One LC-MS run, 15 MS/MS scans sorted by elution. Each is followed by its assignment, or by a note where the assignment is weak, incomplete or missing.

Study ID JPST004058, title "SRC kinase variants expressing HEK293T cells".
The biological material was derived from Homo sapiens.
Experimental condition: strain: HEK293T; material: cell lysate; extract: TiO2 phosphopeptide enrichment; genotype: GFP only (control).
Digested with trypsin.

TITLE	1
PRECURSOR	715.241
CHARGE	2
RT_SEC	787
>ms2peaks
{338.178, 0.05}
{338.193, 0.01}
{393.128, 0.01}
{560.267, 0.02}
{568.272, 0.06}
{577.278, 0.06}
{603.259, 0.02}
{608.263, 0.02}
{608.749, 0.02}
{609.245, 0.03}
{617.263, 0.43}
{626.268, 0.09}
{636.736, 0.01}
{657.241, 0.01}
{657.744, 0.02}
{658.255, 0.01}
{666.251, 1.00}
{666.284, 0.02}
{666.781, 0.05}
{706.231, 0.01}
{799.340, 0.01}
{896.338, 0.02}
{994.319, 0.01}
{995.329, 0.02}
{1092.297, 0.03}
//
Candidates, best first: no peptide assigned
Neutral mass: 1428.467 Da

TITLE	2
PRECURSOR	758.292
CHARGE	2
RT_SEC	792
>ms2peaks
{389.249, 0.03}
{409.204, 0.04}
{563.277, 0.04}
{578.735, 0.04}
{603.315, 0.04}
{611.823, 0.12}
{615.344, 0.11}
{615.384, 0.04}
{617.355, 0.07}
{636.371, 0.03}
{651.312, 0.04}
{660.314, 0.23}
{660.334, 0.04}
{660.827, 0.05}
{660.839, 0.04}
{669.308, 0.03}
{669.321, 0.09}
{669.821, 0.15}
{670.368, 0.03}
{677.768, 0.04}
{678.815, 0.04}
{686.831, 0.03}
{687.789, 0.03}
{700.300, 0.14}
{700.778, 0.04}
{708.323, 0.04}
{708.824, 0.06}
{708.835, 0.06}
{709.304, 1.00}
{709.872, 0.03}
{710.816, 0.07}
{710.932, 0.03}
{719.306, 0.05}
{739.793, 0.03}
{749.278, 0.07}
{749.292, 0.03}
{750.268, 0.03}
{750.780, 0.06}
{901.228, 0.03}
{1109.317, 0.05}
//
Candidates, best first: none found
Neutral mass: 1514.569 Da

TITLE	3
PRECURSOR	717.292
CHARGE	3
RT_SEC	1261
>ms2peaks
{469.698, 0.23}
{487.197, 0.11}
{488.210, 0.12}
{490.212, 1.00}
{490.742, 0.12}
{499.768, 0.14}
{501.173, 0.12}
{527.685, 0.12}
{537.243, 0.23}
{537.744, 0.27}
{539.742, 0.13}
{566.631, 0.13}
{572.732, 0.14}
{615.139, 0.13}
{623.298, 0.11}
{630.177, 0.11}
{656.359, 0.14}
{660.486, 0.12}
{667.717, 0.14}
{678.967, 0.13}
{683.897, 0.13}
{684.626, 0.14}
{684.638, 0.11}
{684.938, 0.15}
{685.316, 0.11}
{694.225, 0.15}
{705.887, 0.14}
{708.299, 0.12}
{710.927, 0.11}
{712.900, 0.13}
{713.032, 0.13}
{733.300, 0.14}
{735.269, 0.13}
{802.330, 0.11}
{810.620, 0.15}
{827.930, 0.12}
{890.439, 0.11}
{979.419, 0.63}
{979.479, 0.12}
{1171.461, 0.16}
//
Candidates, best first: {"RSS[+79.9663]QPS[+79.9663]PTAVPASDS[+79.9663]PPTK": 0.15, "RS[+79.9663]SQPS[+79.9663]PTAVPASDS[+79.9663]PPTK": 0.15, "something else": 0.70}
Neutral mass: 2148.854 Da
What each peak is for the first candidate: {"y9²⁺": 490.212, "y9": 979.419, "b10-H3PO4²⁺ M+1": 537.744, "b10-H3PO4²⁺": 537.243, "b10": 1171.461, "y10²⁺": 539.742, "b7-H3PO4": 802.330, "p-H3PO4³⁺": 684.638}

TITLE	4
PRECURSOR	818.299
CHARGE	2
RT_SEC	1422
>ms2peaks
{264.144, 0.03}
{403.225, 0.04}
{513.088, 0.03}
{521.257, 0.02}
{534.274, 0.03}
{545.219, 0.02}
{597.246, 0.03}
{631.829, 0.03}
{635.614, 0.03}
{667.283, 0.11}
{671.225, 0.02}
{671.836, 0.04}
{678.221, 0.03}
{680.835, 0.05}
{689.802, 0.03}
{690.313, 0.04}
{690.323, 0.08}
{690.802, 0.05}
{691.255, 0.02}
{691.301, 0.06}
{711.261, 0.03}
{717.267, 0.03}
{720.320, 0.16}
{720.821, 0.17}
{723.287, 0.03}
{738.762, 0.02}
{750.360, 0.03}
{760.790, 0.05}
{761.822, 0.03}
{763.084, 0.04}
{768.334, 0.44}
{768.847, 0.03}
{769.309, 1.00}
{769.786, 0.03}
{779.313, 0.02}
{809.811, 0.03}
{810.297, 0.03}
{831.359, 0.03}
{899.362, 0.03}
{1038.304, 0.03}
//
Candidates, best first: {"DSRS[+79.9663]LS[+79.9663]YS[+79.9663]PVER": 0.15, "DSRS[+79.9663]LSY[+79.9663]S[+79.9663]PVER": 0.15, "something else": 0.70}
Neutral mass: 1634.583 Da
What each peak is for the first candidate: {"p-H3PO4²⁺": 769.309, "y5": 667.283, "y11²⁺": 760.790, "y3": 403.225, "y7-H3PO4": 899.362, "y10²⁺": 717.267}

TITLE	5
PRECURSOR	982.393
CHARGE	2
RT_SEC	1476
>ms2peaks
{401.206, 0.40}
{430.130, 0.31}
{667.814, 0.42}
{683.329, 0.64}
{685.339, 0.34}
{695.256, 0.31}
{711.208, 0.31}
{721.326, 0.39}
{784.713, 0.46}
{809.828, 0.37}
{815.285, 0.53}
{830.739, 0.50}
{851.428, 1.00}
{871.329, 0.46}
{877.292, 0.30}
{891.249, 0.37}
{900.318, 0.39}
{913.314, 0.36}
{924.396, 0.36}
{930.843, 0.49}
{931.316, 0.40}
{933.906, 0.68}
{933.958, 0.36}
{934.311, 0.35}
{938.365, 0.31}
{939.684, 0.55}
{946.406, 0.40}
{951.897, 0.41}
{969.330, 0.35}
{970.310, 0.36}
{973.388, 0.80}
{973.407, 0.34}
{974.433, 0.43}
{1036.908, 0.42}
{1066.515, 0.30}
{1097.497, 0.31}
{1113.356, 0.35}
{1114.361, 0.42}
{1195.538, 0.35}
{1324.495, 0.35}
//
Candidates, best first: {"DEDS[+79.9663]LEEAGSPAPGPC[+57.0215]PR": 0.85, "something else": 0.15}
Monoisotopic mass: 1962.7667 Da
Bond coverage: 4 of 17
Protein: Kelch domain-containing protein 4 (KLHDC4, Q8TBB5)
Neutral mass: 1962.771 Da
What each peak is: {"y8": 851.428, "p-H2O²⁺": 973.388, "y6": 683.329, "b8-H3PO4": 871.329, "b10 M+1": 1114.361, "b10": 1113.356, "y12": 1195.538, "y11": 1066.515}

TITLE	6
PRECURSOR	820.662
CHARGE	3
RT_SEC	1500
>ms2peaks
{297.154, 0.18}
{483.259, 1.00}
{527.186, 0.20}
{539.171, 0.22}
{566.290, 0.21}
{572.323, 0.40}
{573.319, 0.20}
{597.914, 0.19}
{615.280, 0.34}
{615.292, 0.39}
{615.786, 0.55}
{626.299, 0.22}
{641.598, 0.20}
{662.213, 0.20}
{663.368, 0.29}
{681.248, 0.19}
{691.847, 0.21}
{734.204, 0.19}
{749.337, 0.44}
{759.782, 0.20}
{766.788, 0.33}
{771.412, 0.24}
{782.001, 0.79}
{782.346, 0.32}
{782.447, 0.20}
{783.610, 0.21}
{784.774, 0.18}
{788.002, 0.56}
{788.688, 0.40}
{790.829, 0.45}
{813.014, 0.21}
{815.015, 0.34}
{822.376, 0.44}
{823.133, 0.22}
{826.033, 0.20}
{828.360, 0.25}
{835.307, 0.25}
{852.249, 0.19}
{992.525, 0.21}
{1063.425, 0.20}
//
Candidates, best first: {"EHYPVSS[+79.9663]PSS[+79.9663]PS[+79.9663]PPAQPGGVSR": 0.40, "EHYPVS[+79.9663]SPSS[+79.9663]PS[+79.9663]PPAQPGGVSR": 0.10, "EHYPVSS[+79.9663]PS[+79.9663]SPS[+79.9663]PPAQPGGVSR": 0.05, "something else": 0.45}
Neutral mass: 2458.964 Da
What each peak is for the first candidate: {"y10²⁺": 483.259, "p-H3PO4³⁺": 788.002, "y15²⁺": 790.829, "y6": 572.323, "y12²⁺": 615.292, "b7-H3PO4": 782.346, "y8": 771.412, "b5": 626.299, "y12-H3PO4²⁺": 566.290}

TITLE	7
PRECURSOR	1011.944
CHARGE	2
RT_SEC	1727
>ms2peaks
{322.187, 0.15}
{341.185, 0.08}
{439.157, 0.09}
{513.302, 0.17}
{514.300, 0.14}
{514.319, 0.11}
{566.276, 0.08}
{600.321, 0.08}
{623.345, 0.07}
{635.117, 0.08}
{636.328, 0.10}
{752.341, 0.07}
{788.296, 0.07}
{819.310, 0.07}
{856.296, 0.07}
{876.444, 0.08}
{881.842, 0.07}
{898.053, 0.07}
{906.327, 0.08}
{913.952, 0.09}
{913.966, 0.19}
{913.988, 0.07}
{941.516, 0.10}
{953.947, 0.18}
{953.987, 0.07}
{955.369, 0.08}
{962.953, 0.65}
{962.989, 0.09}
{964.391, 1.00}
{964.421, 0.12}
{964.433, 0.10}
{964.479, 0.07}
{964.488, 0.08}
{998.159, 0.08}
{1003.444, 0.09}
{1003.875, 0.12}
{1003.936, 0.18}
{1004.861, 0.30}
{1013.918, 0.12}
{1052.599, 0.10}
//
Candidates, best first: {"NRS[+79.9663]S[+79.9663]GKT[+79.9663]PETLVPTAPK": 0.40, "something else": 0.60}
Neutral mass: 2021.873 Da
What each peak is: {"p-H3PO4²⁺": 962.953, "y5": 513.302, "y10": 1052.599, "p-NH3²⁺": 1003.444, "b15-NH3²⁺": 881.842}

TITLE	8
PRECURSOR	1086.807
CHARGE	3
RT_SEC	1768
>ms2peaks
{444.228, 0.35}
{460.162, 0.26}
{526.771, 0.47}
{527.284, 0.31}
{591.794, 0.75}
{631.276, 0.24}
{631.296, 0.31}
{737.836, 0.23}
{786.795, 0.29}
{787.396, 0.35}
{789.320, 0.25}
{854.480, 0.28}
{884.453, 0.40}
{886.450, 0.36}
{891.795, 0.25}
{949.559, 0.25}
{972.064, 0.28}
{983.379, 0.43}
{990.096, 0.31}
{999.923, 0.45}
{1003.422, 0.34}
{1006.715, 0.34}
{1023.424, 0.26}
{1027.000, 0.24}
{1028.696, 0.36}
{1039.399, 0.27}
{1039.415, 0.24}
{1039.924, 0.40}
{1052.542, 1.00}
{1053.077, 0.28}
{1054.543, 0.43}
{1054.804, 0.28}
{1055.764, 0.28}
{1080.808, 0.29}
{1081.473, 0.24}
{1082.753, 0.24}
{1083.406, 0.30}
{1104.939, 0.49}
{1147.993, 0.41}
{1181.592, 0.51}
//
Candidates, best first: {"GEGESPPVN[+0.9840]GT[+79.9663]DEAAGATGDAIEPAPPSQGAEAK": 0.35, "GEGES[+79.9663]PPVNGTDEAAGATGDAIEPAPPSQGAEAK via the M+1 peak": 0.10, "GEGESPPVNGTDEAAGAT[+79.9663]GDAIEPAPPSQGAEAK via the M+1 peak": 0.10, "something else": 0.45}
Neutral mass: 3257.399 Da
What each peak is for the first candidate: {"y11": 1052.542, "y12": 1181.592, "y11²⁺": 526.771, "y9": 884.453, "y8": 787.396, "p-H2O³⁺": 1080.808, "b5": 460.162}

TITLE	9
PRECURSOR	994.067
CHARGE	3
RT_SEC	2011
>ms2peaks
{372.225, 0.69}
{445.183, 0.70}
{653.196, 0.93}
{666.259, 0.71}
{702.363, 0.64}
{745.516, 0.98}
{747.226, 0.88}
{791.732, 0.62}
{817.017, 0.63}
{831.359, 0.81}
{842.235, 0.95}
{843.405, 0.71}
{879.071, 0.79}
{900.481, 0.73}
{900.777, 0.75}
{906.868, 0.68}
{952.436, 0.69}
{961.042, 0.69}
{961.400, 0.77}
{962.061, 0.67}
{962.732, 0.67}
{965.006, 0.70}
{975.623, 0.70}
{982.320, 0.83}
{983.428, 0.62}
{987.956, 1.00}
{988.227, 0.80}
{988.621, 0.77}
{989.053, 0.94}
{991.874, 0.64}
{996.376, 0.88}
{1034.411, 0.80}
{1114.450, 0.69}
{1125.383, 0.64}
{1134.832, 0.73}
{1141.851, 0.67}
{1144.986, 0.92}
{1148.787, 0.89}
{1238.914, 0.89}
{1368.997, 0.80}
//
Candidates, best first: no peptide assigned
Neutral mass: 2979.179 Da

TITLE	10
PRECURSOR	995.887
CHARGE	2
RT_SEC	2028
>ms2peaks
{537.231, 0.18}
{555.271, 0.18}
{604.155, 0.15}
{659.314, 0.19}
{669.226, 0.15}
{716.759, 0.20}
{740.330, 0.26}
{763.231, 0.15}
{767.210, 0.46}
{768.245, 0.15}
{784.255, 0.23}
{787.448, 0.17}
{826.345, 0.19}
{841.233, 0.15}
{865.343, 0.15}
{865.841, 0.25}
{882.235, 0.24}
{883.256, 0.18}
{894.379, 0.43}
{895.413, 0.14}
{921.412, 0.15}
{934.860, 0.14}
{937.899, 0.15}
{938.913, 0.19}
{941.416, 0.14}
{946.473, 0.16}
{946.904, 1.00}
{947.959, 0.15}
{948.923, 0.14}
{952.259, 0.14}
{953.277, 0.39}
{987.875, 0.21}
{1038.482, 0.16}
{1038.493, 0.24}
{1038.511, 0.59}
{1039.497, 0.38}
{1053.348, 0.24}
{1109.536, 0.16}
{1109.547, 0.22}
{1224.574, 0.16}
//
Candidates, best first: {"HPC[+57.0215]SLGSSLVADYSDS[+79.9663]ES": 0.30, "HPC[+57.0215]SLGSSLVADYS[+79.9663]DSES": 0.20, "HPC[+57.0215]SLGSSLVADYSDSES[+79.9663]": 0.15, "something else": 0.35}
Neutral mass: 1989.759 Da
What each peak is for the first candidate: {"p-H3PO4²⁺": 946.904, "b10": 1038.511, "y6": 767.210, "b17-H3PO4²⁺": 894.379, "y8": 953.277, "y7": 882.235, "y7-H3PO4": 784.255, "b8": 826.345, "b11²⁺": 555.271, "b12": 1224.574, "b11": 1109.536, "y5": 604.155, "y6-H3PO4": 669.226, "b9-H2O": 921.412}

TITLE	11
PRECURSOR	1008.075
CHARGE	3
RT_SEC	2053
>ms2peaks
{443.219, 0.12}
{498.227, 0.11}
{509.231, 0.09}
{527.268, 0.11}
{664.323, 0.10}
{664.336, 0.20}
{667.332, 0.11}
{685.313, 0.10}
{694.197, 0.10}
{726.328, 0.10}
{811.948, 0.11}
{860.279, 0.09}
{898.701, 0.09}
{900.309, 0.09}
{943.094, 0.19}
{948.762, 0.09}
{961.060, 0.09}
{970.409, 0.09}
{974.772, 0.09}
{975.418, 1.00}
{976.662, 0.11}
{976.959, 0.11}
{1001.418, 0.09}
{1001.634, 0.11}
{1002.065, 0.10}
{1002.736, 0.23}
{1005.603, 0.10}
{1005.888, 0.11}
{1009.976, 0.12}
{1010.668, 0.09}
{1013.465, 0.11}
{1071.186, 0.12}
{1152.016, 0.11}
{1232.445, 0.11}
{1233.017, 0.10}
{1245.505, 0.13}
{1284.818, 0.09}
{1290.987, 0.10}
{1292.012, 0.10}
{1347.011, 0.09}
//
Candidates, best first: {"SGGLQT[+79.9663]PEC[+57.0215]LS[+79.9663]REGS[+79.9663]PIPHDPEFGSK": 0.25, "S[+79.9663]GGLQT[+79.9663]PEC[+57.0215]LSREGS[+79.9663]PIPHDPEFGSK": 0.15, "S[+79.9663]GGLQTPEC[+57.0215]LS[+79.9663]REGS[+79.9663]PIPHDPEFGSK": 0.05, "S[+79.9663]GGLQT[+79.9663]PEC[+57.0215]LS[+79.9663]REGSPIPHDPEFGSK": 0.05, "something else": 0.50}
Neutral mass: 3021.203 Da
What each peak is for the first candidate: {"p-H3PO4³⁺": 975.418, "y6": 664.336, "b5": 443.219, "y9": 1013.465, "y9-H2O²⁺": 498.227, "p-H2O³⁺": 1002.065, "b15²⁺": 900.309}

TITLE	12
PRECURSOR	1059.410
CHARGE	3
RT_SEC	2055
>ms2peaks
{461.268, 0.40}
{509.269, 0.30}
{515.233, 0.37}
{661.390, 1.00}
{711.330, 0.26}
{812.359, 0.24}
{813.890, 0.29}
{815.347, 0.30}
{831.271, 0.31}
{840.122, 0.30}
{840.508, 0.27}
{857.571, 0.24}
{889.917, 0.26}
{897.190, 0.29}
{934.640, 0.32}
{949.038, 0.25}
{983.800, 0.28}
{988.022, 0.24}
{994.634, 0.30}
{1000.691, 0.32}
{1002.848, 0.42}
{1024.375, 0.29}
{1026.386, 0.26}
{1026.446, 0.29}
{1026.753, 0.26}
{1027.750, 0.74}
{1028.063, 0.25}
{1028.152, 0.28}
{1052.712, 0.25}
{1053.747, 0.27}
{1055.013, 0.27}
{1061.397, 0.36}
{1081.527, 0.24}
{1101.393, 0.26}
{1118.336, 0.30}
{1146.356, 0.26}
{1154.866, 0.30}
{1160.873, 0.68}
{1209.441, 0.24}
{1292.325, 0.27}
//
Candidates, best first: {"NVRS[+79.9663]DIS[+79.9663]DQEEDEES[+79.9663]EGC[+57.0215]PVSINLSK": 0.35, "something else": 0.65}
Neutral mass: 3175.208 Da
What each peak is: {"y6": 661.390, "b16-H3PO4²⁺": 1002.848, "y4": 461.268, "y9²⁺": 509.269, "p-NH3³⁺": 1053.747, "p-H3PO4³⁺": 1026.753, "b20-H3PO4²⁺": 1209.441}

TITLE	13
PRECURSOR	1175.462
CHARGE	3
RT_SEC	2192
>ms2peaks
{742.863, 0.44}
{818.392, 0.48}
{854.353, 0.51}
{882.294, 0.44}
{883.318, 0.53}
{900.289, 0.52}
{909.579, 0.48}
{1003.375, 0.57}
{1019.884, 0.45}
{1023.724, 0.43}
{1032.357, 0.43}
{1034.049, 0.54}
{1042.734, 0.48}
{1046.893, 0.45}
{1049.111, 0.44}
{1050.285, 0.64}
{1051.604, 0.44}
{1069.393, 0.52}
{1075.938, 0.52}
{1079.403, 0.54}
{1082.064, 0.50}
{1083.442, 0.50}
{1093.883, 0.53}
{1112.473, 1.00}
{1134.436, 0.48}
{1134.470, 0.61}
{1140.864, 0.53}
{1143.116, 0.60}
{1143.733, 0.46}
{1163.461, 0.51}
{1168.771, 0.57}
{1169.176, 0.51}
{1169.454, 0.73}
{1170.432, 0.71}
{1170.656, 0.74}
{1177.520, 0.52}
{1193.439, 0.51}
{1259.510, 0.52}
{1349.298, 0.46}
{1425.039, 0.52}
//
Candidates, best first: unassigned
Neutral mass: 3523.364 Da

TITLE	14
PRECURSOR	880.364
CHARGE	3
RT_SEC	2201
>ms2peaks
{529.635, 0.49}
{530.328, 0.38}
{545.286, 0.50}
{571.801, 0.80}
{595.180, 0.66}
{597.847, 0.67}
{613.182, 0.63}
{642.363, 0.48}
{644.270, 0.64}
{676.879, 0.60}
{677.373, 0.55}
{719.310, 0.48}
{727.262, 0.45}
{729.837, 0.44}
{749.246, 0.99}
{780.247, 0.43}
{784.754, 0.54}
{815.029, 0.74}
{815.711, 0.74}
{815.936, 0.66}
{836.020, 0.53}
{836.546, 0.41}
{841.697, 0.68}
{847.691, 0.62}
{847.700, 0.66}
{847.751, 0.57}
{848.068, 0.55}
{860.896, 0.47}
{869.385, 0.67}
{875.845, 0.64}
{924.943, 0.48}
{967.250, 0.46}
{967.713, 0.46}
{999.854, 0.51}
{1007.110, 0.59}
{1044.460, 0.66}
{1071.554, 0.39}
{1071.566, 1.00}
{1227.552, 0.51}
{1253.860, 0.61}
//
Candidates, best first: none found
Neutral mass: 2638.070 Da

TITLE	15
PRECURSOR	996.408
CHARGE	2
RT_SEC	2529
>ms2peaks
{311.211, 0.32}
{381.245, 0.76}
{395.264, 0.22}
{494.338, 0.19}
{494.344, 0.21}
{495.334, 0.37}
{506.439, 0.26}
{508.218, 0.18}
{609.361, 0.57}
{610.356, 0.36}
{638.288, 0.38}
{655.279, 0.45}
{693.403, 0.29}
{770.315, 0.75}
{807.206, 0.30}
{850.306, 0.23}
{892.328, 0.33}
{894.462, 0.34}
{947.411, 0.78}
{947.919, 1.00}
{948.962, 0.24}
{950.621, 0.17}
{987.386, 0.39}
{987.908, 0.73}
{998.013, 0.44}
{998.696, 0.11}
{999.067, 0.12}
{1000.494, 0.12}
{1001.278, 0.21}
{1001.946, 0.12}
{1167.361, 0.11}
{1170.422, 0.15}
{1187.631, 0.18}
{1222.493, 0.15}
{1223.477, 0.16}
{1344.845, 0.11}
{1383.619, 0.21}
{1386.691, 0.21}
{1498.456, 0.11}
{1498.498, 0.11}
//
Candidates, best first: {"PLVALDTDS[+79.9663]DDDFDMSR": 0.95, "PLVALDT[+79.9663]DSDDDFDMSR": 0.05}
Monoisotopic mass: 1990.7867 Da
Bond coverage: 7 of 16
Protein: Protein FAM219A (FAM219A, Q8IW50)
Neutral mass: 1990.801 Da
What each peak is for the first candidate: {"p-H3PO4²⁺ M+1": 947.919, "p-H3PO4²⁺": 947.411, "b4": 381.245, "y6": 770.315, "b6": 609.361, "y5": 655.279, "p-H2O²⁺": 987.386, "b9-H3PO4": 894.462, "b5": 494.338, "y4": 508.218, "b11": 1222.493, "y9": 1167.361, "y12": 1498.456}